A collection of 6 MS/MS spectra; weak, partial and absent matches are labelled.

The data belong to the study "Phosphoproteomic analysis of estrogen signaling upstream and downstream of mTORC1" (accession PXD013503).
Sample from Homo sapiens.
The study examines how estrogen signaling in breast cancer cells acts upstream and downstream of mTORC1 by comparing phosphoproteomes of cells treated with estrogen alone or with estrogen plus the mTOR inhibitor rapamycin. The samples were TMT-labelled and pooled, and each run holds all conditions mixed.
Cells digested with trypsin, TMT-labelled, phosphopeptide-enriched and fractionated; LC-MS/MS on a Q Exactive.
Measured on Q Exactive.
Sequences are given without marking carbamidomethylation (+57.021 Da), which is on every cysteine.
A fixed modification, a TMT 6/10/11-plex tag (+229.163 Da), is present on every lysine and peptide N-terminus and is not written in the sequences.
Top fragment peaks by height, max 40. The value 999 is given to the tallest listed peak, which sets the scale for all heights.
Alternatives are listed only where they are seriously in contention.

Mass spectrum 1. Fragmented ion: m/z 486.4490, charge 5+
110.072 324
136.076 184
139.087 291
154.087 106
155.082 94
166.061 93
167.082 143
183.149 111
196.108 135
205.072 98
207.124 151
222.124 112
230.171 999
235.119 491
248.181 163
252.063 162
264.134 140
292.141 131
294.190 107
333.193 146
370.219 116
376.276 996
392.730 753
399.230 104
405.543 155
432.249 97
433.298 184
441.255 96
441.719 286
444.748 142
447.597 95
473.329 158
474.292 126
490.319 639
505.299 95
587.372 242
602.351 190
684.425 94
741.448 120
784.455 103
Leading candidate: no confident match

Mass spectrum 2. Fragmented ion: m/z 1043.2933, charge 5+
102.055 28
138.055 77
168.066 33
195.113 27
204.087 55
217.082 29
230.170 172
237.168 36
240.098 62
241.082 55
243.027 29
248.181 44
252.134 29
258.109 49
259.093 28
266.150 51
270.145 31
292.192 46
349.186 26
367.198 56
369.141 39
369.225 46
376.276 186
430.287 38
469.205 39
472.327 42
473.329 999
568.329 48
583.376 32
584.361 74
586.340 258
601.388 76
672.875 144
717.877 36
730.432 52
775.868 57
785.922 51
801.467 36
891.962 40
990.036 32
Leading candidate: no confident match

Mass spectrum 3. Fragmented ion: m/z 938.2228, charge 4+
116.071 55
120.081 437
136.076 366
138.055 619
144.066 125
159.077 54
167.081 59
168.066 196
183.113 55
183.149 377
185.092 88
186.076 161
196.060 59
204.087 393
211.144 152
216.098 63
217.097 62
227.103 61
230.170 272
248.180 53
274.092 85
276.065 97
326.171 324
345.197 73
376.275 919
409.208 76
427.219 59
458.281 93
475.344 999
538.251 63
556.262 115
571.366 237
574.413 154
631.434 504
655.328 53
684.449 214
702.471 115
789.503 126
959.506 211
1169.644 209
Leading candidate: no confident match

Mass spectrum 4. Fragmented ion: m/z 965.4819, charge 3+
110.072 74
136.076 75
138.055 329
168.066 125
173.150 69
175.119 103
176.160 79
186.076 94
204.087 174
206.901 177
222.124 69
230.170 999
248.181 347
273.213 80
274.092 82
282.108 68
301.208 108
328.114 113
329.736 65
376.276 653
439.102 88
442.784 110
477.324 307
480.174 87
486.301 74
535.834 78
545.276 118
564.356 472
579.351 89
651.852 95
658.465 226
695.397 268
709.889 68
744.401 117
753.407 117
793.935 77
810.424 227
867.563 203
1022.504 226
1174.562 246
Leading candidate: AKPESVSTCSVTS[Phospho]PDDMSTK (0.45); else AKPESVSTCS[Phospho]VTSPDDMSTK (0.35)
The doubt is over which residue is modified.
Marked peaks for the first candidate:
110.072 74 n/a
136.076 75 n/a
138.055 329 n/a
168.066 125 n/a
173.150 69 n/a
175.119 103 n/a
176.160 79 n/a
186.076 94 n/a
204.087 174 n/a
206.901 177 n/a
222.124 69 n/a
230.170 999 cleaved tag
248.181 347 n/a
273.213 80 a_1
274.092 82 n/a
282.108 68 n/a
301.208 108 b_1
328.114 113 PDD internal
329.736 65 b_2^2+
376.276 653 y_1
439.102 88 n/a
442.784 110 b_4^2+
477.324 307 y_2
480.174 87 n/a
486.301 74 b_5^2+
535.834 78 b_6^2+
545.276 118 n/a
564.356 472 y_3
579.351 89 b_7^2+
651.852 95 n/a
658.465 226 b_2
695.397 268 y_4
709.889 68 b_9^2+
744.401 117 b_10-H2O^2+
753.407 117 b_10^2+
793.935 77 b_11-H2O^2+
810.424 227 y_5
867.563 203 n/a
1022.504 226 y_7
1174.562 246 n/a

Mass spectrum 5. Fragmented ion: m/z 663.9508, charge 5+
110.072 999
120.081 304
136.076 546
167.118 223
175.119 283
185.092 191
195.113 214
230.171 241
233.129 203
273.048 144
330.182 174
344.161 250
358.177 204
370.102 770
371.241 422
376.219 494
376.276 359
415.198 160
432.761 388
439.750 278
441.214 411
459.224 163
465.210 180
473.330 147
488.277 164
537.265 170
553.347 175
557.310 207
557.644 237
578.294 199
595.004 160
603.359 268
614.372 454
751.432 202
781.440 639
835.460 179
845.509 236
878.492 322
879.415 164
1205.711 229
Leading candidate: unidentified

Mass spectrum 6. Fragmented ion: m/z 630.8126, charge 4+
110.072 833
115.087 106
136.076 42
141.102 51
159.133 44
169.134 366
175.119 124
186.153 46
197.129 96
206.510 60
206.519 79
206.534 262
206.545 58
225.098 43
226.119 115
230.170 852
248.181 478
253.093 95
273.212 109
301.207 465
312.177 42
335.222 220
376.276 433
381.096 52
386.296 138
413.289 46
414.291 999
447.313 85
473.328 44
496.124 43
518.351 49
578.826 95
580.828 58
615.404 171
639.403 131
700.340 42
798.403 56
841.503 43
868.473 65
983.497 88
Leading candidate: ALPQNDDHY[Phospho]VMQEHRK isolated at M+1 (0.99)
Theoretical neutral mass: 2518.2194 Da; Protein: Activated CDC42 kinase 1 (TNK2, Q07912)
Marked peaks:
110.072 833 imm. H
115.087 106 n/a
136.076 42 imm. Y
141.102 51 n/a
159.133 44 n/a
169.134 366 n/a
175.119 124 n/a
186.153 46 n/a
197.129 96 n/a
206.510 60 n/a
206.519 79 n/a
206.534 262 n/a
206.545 58 n/a
225.098 43 DH-CO internal
226.119 115 PQ internal
230.170 852 cleaved tag
248.181 478 n/a
253.093 95 DH internal
273.212 109 a_1
301.207 465 b_1
312.177 42 n/a
335.222 220 y_3^2+
376.276 433 y_1
381.096 52 HY[Phospho] internal
386.296 138 a_2
413.289 46 n/a
414.291 999 b_2
447.313 85 n/a
473.328 44 n/a
496.124 43 DHY[Phospho] internal
518.351 49 n/a
578.826 95 y_7^2+
580.828 58 n/a
615.404 171 n/a
639.403 131 b_4
700.340 42 y_8^2+
798.403 56 n/a
841.503 43 n/a
868.473 65 b_6
983.497 88 b_7